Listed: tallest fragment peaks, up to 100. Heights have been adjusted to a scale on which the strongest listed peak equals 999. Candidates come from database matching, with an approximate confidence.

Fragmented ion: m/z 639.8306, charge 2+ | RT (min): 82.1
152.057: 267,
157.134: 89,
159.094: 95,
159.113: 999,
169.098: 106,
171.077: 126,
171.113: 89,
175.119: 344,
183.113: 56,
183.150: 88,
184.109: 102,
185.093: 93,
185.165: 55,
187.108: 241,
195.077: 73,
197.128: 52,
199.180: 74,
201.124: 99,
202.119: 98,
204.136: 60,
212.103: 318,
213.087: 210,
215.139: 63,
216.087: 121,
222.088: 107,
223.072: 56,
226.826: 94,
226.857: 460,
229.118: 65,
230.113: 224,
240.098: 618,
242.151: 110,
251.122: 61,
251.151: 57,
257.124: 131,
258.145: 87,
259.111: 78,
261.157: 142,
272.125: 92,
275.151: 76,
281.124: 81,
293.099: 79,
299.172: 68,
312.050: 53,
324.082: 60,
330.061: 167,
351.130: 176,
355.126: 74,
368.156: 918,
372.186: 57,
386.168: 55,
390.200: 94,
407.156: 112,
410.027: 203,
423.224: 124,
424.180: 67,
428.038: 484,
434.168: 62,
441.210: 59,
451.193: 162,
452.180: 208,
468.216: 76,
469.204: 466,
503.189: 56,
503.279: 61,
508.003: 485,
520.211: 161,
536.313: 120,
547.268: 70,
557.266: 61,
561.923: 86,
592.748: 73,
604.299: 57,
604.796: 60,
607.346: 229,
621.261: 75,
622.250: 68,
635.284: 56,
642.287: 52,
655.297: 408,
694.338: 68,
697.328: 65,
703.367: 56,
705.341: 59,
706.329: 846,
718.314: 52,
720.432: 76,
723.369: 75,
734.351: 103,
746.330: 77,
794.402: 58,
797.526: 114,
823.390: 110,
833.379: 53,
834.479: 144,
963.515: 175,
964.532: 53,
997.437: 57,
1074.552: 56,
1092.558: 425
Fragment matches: 159.113: a_2; 1092.558: y_9; 655.297: b_6-NH3; 187.108: b_2; 607.346: y_5; 963.515: y_8; 834.479: y_7; 423.224: y_3; 536.313: y_4; 169.098: b_2-H2O; 390.200: int. LFE; 258.145: y_2-H2O; 720.432: y_6; 299.172: int. NLA; 1074.552: y_9-H2O
Interpretation: SVEENLALFEK 0.99
Modified residues: none; Mass error: -2.9 ppm; Share of listed intensity explained: 22%; Bond coverage: 7 of 10; Species: Escherichia coli; Precursor neutral mass: 1277.647 Da; Order not shown by the fragments: S1-V2, F9-K11

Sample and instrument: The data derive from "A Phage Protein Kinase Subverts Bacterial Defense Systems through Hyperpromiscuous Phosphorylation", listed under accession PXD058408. The sample originates from Escherichia coli. Sample conditions: material: cells. Enzyme used for proteolysis: trypsin. These are HCD spectra.